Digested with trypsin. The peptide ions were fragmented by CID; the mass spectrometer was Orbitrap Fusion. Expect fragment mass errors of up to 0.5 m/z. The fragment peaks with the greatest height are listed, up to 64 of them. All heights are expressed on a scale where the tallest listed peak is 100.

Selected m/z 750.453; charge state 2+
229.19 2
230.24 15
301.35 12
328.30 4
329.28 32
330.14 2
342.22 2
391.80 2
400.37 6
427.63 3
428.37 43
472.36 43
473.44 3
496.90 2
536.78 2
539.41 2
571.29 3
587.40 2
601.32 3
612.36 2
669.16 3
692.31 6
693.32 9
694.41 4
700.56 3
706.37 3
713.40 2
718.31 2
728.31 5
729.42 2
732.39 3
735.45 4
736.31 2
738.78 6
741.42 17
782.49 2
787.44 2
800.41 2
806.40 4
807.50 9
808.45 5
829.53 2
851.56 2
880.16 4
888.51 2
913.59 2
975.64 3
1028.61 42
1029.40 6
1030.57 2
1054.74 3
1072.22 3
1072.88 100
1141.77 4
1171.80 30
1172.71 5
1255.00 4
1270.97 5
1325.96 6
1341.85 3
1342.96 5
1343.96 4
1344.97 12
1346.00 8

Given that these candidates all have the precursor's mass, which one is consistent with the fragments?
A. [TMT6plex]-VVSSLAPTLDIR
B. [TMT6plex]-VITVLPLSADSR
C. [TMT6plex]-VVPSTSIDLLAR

It's C: [TMT6plex]-VVPSTSIDLLAR. b and y ions matched to peaks: 6 for A, 3 for B and 19 for C.

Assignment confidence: 99%
Peak annotations: y2-NH3 229.19, a1 301.35, b1 329.28, a2 400.37, b2 428.37, y4 472.36, y4 isotope 473.44, y5 587.40, y6 700.56, b5 713.40, parent-H2O 2+ 741.42, b6-H2O 782.49, b6 800.41, b7 913.59, y9 975.64, b8 1028.61, y10-H2O 1054.74, y10 1072.88, b9 1141.77, y11 1171.80, y11 isotope 1172.71, b11 1325.96